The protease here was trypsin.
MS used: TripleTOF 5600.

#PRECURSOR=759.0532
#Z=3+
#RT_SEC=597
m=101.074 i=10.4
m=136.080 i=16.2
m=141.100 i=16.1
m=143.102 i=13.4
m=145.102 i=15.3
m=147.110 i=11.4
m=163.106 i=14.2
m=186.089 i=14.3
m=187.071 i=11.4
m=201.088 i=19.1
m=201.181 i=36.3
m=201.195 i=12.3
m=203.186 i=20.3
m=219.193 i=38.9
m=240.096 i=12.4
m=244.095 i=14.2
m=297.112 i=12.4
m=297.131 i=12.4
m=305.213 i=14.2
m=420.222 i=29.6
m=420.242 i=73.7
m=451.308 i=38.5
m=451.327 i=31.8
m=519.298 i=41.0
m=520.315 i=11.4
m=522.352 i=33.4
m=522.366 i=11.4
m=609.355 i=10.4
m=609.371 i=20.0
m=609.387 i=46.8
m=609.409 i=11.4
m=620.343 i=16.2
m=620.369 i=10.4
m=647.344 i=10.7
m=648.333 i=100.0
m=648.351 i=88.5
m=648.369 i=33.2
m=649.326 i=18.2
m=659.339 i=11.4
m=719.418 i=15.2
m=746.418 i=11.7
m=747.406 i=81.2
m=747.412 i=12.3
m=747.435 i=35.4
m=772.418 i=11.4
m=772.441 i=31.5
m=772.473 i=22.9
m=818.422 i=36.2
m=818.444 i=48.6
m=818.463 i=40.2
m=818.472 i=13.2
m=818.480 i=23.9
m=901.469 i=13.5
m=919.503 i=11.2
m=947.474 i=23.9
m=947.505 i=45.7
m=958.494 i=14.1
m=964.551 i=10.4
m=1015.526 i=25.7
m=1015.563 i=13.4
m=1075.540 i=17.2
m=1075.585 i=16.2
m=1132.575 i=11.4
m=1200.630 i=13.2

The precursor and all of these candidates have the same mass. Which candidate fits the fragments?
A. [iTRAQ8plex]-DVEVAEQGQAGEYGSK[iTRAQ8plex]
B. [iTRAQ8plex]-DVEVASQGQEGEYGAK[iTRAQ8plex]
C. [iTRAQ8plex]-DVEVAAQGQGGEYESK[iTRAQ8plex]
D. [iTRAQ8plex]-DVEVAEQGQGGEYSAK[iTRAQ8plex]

(D)
The number of matched b and y ions is 11 for A, 7 for B, 6 for C and 14 for D.

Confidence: 0.99
Assignments: {"tag ion": 305.21, "b1": 420.24, "y1": 451.33, "b2": 519.30, "y2": 522.35, "y3": 609.39, "a3": 620.34, "b3": 648.35, "a4": 719.42, "b4": 747.41, "y4": 772.44, "b5": 818.46, "a6": 919.50, "b6": 947.51, "y7": 1015.53, "b7": 1075.54, "b8": 1132.58, "y9": 1200.63}